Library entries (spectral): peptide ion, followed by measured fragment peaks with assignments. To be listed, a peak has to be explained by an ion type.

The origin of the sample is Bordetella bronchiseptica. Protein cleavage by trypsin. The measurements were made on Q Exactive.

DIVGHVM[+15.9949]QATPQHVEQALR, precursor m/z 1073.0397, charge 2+
[1524.768,272] [y13]|[1377.716,294] [y12]|[1249.660,342] [y11]|[1178.615,560] [y10]|[1077.571,999] [y9]|
[1064.531,185] [precursor-NH3++]|[1041.042,307] [precursor-CH4SO++]|[967.455,193] [b9]|[903.465,161] [b9-CH4SO]|[852.459,153] [y7]|
[768.369,173] [b7]|[715.412,233] [y6]|[621.334,487] [b6]|[616.345,242] [y5]|[593.343,278] [a6]|
[522.266,925] [b5]|[494.269,543] [a5]|[487.299,303] [y4]|[294.155,276] [internal-VGH]|[229.118,410] [b2]|
[226.118,143] [internal-PQ]|[201.123,212] [a2]|[175.120,662] [y1]|[110.072,785] [imm. H]
Estimated confidence: very likely, 90%

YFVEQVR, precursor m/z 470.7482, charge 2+
[777.428,131] [y6]|[630.357,423] [y5]|[531.288,162] [y4]|[513.277,20] [y4-H2O]|[456.245,11] [internal-VEQV]|
[402.246,76] [y3]|[385.218,24] [y3-NH3]|[357.176,58] [internal-VEQ]|[311.140,68] [b2]|[283.144,310] [a2]|
[274.188,29] [y2]|[258.108,23] [internal-EQ]|[257.161,46] [y2-NH3]|[247.144,18] [internal-FV]|[240.099,24] [internal-EQ-H2O]|
[229.118,20] [internal-VE]|[219.149,52] [internal-FV-CO]|[201.123,22] [internal-VE-CO]|[175.119,155] [y1]|[158.092,49] [y1-NH3]|
[136.076,999] [imm. Y]|[120.081,443] [imm. F]|[112.087,19] [imm. R-NH3]|[102.056,12] [imm. E]|[101.071,32] [imm. Q]
Estimated confidence: near certain, 99%

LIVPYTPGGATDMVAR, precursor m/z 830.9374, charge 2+
[1335.638,501] [y13]|[1238.573,61] [y12]|[1075.518,147] [y11]|[974.470,999] [y10]|[877.421,159] [y9]|
[820.387,58] [y8]|[668.321,59] [y13++]|[538.259,71] [y11++]|[529.258,81] [y11-H2O++]|[487.740,108] [y10++]|
[476.264,200] [y4]|[362.172,385] [internal-PYT]|[344.159,74] [internal-PYT-H2O]|[265.117,86] [internal-YT]|[261.123,464] [internal-PY]|
[233.128,365] [internal-PY-CO]|[227.175,777] [b2]|[213.160,179] [internal-IV]|[212.103,68] [internal-PGG]|[199.180,662] [a2]|
[199.108,58] [internal-TP]|[197.128,91] [internal-VP]|[185.165,319] [internal-IV-CO]|[175.119,243] [y1]|[171.112,117] [internal-VA]|
[155.081,74] [internal-PG]|[136.076,248] [imm. Y]|[129.066,49] [internal-GA]|[112.087,53] [imm. R-NH3]|[101.071,153] [internal-GA-CO]
Estimated confidence: near certain, 99%

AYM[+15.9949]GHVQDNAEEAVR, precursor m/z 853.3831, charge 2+
[1324.618,244] [y12]|[1267.596,103] [y11]|[1130.548,619] [y10]|[1031.477,999] [y9]|[903.417,430] [y8]|
[844.868,131] [precursor-NH3++]|[821.387,559] [precursor-CH4SO++]|[788.395,434] [y7]|[675.292,240] [b6]|[662.815,116] [y12++]|
[647.296,173] [a6]|[611.297,194] [b6-CH4SO]|[576.225,239] [b5]|[548.230,246] [a5]|[512.226,246] [b5-CH4SO]|
[474.267,245] [y4]|[439.165,94] [b4]|[345.226,205] [y3]|[300.156,73] [internal-EAV]|[257.160,99] [y2-NH3]|
[244.092,92] [internal-QD]|[237.135,147] [internal-HV]|[235.109,173] [b2]|[209.141,116] [internal-HV-CO]|[207.113,260] [a2]|
[195.087,163] [internal-GH]|[175.119,597] [y1]|[171.113,64] [internal-AV]|[167.093,122] [internal-GH-CO]|[158.093,75] [y1-NH3]|
[136.076,273] [imm. Y]|[110.072,502] [imm. H]
Estimated confidence: near certain, 99%

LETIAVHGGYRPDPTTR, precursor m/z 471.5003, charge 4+
[713.864,168] [y13++]|[686.352,96] [y6]|[628.812,162] [y11++]|[560.282,154] [y10++]|[474.268,999] [y4]|
[457.238,46] [y4-NH3]|[456.260,65] [y4-H2O]|[344.178,52] [b3]|[326.171,123] [b3-H2O]|[286.176,121] [internal-TIA]|
[259.141,64] [y2-NH3]|[243.133,153] [b2]|[237.136,44] [internal-VH]|[215.139,645] [a2]|[213.087,165] [internal-PD]|
[203.103,71] [internal-TT]|[195.088,84] [internal-HG]|[185.129,80] [internal-IA]|[175.119,395] [y1]|[171.114,74] [internal-AV]|
[158.093,132] [y1-NH3]|[143.118,109] [internal-AV-CO]|[136.076,469] [imm. Y]|[112.087,69] [imm. R-NH3]|[110.072,563] [imm. H]|
[102.055,147] [imm. E]
Estimated confidence: near certain, 99%

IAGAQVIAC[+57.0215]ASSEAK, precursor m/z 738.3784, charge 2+
[1035.519,216] [y10]|[936.449,592] [y9]|[823.363,590] [y8]|[752.322,310] [y7]|[592.294,226] [y6]|
[521.258,221] [y5]|[441.241,195] [b5]|[434.222,206] [y4]|[356.190,151] [internal-GAQV]|[328.162,374] [internal-AGAQ]|
[313.187,181] [b4]|[285.192,219] [a4]|[257.125,453] [internal-GAQ]|[242.150,766] [b3]|[218.150,290] [y2]|
[200.140,186] [y2-H2O]|[200.102,657] [internal-AGA]|[185.128,436] [b2]|[157.134,444] [a2]|[147.113,527] [y1]|
[133.043,164] [imm. C(cam)]|[130.087,342] [y1-NH3]|[129.103,999] [y1-H2O]|[102.056,309] [imm. E]|[101.072,731] [imm. Q]
Estimated confidence: near certain, 99%